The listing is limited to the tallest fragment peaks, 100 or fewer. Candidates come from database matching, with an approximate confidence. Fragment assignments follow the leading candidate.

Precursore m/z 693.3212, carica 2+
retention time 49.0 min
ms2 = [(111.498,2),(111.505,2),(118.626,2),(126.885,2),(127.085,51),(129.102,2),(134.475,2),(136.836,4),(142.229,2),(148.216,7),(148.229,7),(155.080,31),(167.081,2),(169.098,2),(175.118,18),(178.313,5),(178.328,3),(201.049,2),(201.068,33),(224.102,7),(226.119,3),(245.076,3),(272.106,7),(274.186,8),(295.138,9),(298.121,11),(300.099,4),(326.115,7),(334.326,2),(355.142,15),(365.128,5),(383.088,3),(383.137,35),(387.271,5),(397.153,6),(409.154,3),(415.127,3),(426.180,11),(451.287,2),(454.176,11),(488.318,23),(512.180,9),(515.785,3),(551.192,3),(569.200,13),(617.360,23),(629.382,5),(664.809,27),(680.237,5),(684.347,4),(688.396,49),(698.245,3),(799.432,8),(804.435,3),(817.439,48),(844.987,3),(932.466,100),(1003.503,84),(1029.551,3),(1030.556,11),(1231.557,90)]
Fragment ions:
y1 +R: 175.118
y2 +V: 274.186
y3 +I: 387.271
y4 +T: 488.318
y5 +E: 617.360
y6 +A: 688.396
y7 +E: 817.439
y8 +D: 932.466
y9 +A: 1003.503
y10 +C(nem): 1231.557
y11^2 +P: 664.809
b2 +GP: 155.080
b3 +C(nem): 383.137
b4 +A: 454.176
b5 +D: 569.200
b6 +E: 698.245
y7-H2O: 799.432
b3-H2O: 365.128
b5-H2O: 551.192
b6-H2O: 680.237
a2: 127.085
a3: 355.142
a4: 426.180
int DE: 245.076
int C(nem)A-CO: 272.106
int PC(nem)-CO: 298.121
int C(nem)A: 300.099
int PC(nem): 326.115
int PC(nem)A: 397.153
int C(nem)AD: 415.127
int PC(nem)AD: 512.180
Call: GPC(nem)ADEAETIVR (high)
Mods: N-ethylmaleimide on C3
Elemental formula: C57H92N16O22S
Calculated monoisotopic mass: 1384.6293 Da
Error: -1.0 ppm
Explained intensity: 84%
Bonds covered: 11 of 11
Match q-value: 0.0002
Neutral mass: 1384.628 Da
Stretches of unproven order: none

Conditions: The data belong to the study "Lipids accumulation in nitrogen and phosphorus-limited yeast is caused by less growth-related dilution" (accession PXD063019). Species listed for the study: Yarrowia lipolytica and Rhodotorula toruloides. Recorded for this sample: strain: IFO0880; material: cells; method: label-free data-dependent acquisition, Orbitrap Fusion Lumos. Protease for the digest: trypsin. Fragmentation type: HCD.